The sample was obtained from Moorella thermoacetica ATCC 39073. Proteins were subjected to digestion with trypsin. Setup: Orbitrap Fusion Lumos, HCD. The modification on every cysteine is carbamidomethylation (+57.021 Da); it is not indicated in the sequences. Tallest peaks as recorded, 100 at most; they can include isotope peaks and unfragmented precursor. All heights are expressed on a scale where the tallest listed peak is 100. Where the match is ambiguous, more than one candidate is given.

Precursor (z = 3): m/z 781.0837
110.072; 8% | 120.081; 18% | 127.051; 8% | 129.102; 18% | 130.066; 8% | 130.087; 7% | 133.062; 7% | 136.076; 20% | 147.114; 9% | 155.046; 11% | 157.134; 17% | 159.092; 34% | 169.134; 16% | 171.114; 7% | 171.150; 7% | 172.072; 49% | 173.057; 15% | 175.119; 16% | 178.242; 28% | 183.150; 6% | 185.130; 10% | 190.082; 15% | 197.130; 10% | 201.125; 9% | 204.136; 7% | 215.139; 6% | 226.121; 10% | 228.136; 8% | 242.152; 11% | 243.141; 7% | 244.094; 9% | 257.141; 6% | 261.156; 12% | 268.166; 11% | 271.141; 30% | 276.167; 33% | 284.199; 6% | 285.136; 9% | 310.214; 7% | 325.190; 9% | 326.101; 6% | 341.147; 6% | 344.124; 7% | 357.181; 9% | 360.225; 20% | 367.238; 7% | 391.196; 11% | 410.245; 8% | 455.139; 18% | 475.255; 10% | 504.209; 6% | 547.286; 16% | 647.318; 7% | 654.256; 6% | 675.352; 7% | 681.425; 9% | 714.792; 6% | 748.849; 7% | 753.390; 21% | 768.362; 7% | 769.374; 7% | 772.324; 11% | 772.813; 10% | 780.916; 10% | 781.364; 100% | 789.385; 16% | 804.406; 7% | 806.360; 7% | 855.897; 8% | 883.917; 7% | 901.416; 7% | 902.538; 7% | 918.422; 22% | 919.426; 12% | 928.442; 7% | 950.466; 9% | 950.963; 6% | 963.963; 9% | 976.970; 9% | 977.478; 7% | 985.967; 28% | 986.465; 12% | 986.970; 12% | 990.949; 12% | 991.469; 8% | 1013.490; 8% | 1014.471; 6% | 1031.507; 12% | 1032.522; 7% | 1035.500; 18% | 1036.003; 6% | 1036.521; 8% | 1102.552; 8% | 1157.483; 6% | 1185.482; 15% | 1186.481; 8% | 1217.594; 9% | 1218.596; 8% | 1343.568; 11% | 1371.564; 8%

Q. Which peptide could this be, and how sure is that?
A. LATVINSLALQDALENQGVDTR
Conf.: almost certain

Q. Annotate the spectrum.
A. 175.119 y1, 276.167 y2, 391.196 y3, 547.286 y5, 675.352 y6, 789.385 y7, 918.422 y8, 1031.507 y9, 1102.552 y10, 1217.594 y11, 185.130 b2, 901.416 y8-17, 1013.490 y9-18, 1014.471 y9-17, 268.166 b3-18, 367.238 b4-18, 157.134 a2, 357.181 int(LQD), 919.426 y8 13C, 1218.596 y11 13C